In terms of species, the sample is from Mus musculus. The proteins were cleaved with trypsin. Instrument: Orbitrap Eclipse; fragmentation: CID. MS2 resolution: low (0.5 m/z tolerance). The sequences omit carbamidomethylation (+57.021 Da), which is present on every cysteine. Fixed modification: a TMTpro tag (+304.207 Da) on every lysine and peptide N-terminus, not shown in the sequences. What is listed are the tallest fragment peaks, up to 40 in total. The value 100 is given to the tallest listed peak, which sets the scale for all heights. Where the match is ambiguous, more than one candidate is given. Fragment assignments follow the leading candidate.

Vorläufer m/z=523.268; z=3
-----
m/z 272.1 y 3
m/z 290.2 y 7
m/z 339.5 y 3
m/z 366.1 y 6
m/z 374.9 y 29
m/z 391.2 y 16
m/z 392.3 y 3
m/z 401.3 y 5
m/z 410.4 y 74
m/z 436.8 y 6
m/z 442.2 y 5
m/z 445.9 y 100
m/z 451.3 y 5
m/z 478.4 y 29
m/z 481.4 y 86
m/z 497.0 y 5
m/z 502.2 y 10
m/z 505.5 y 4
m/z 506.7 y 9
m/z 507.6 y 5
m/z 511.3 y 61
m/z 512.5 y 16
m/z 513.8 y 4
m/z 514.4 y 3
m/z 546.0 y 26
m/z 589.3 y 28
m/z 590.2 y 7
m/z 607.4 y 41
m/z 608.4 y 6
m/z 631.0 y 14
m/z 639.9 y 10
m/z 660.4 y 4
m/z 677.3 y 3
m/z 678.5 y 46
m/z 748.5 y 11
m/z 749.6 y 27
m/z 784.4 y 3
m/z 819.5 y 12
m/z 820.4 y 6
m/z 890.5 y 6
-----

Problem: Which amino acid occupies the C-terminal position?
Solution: Arginine, written R.

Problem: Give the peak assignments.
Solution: y2 = 290.2; b5^2 = 374.9; y3 = 391.2; b1 = 392.3; b6-H2O^2 = 401.3; b6^2 = 410.4; b7-H2O^2 = 436.8; b7^2 = 445.9; y4 = 478.4; b8^2 = 481.4; b2 = 505.5; b9^2 = 546.0; y5 = 607.4; y5+i = 608.4; b11-H2O^2 = 631.0; b11^2 = 639.9; b4 = 677.3; y6 = 678.5; b5 = 748.5; b6 = 819.5; b7 = 890.5

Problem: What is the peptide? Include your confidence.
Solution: SLDGAAAAESTDR
Probability correct: 99%

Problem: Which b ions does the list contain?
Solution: b1, b2, b4, b5, b6, b7, b8, b9 and b11.

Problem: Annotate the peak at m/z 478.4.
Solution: m/z 478.4 is y4: the last 4 residues (STDR), charge 1+.

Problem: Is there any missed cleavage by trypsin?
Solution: None were missed.